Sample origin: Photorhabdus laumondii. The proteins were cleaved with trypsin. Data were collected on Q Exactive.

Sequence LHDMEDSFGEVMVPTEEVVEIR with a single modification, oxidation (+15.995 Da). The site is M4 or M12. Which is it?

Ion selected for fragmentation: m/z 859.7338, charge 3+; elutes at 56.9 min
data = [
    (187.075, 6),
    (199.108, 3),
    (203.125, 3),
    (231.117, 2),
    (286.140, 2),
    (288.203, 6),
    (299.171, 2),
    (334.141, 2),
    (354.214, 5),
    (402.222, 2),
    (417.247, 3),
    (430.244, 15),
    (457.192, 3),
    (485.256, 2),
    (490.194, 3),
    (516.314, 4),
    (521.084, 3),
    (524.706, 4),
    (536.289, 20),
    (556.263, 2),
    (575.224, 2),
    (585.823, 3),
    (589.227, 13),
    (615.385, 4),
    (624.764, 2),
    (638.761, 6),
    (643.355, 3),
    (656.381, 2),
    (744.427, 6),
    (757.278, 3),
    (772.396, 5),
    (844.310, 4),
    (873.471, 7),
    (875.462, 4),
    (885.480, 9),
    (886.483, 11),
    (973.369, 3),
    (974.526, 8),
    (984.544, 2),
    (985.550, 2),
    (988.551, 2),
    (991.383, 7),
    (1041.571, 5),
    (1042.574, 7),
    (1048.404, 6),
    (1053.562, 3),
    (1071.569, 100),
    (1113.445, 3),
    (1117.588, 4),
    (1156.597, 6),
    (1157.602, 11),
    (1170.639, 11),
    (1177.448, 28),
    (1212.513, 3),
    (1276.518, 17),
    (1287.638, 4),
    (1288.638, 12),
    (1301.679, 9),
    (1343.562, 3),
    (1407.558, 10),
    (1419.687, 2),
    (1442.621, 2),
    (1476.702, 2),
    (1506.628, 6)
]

Placement on M4 fits b10^2 at 589.227, b10 at 1177.448 and b11 at 1276.518; placement on M12 does not. The site is M4, and the peptide is written LHDM(ox)EDSFGEVMVPTEEVVEIR.

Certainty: secure
Fragment assignments:
288.203: y2
417.247: y3
516.314: y4
615.385: y5
744.427: y6
873.471: y7
1071.569: y9
536.289: y9^2
1170.639: y10
585.823: y10^2
1301.679: y11
757.278: b6
844.310: b7
991.383: b8
1048.404: b9
524.706: b9^2
1177.448: b10
589.227: b10^2
1276.518: b11
638.761: b11^2
1407.558: b12
1506.628: b13
1053.562: y9-H2O
973.369: b8-H2O
1113.445: b10-CH4SO
1212.513: b11-CH4SO
1343.562: b12-CH4SO
1442.621: b13-CH4SO
187.075: int GE
199.108: int PT
203.125: int VM-CO
231.117: int VM
286.140: int GEV
334.141: int FGE
457.192: int PTEE
556.263: int PTEEV
Looks chimeric with: AGLGMMDGVLENVPSAR, charge 2, m/z 858.92; its peaks: b4 299.171, y4 430.244, y6 643.355, y7 772.396, y8 885.480, y9 984.544, y10 1041.571, y11 1156.597, y12 1287.638